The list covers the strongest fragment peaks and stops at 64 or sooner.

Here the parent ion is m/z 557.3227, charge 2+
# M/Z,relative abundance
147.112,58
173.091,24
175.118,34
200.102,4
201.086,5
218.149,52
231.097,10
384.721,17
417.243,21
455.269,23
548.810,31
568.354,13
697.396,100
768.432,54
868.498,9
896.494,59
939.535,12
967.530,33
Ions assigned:
  147.112 y1 +K
  218.149 y2 +A
  417.243 y4 +AQ
  455.269 b4
  568.354 b5 +L
  697.396 b6 +E
  768.432 b7 +A
  384.721 b7^2
  896.494 b8 +Q
  967.530 b9 +A
  868.498 a8
  939.535 a9
  548.810 parent-17^2
  173.091 EA-28 internal
  200.102 AQ internal
  201.086 EA internal
Likeliest peptide: RANILEAQAK (confidence 0.99)
Precursor error: +0.6 ppm | Cleavages seen: 6 of 9 | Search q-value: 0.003 | Precursor neutral mass: 1112.631 Da

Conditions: enzyme=trypsin. Instrument | Q Exactive.